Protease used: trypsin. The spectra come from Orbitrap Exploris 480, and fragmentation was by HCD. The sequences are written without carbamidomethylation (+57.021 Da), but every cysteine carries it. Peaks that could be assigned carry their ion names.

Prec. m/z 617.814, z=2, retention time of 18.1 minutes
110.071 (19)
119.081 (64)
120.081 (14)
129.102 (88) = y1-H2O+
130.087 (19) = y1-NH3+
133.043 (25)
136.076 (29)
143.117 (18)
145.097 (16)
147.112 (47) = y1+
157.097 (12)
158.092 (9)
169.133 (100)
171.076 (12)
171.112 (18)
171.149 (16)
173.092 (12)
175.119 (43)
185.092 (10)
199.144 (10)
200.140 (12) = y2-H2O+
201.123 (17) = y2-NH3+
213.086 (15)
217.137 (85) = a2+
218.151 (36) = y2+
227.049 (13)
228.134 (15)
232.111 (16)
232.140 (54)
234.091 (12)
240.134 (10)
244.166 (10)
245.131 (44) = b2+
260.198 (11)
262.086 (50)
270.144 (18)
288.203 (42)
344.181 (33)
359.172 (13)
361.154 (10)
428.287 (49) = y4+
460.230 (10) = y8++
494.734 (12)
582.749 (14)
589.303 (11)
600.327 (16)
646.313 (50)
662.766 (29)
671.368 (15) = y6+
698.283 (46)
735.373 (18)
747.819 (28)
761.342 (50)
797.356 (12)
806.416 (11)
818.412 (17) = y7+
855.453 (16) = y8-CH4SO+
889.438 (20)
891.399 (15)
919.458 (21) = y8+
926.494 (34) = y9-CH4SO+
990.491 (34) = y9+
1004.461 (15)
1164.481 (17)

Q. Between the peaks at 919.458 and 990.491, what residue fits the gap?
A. The gap is 71.033, which matches alanine (A), residue mass 71.037.

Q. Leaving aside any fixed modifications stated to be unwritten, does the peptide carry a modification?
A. The answer is yes: oxidation on M5.

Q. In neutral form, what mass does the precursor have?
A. Take the m/z, subtract 1.00728, multiply what remains by 2, and you get 1233.613 Da.

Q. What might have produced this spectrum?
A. LMATM(ox)NEPIAK
Estimated confidence: 99%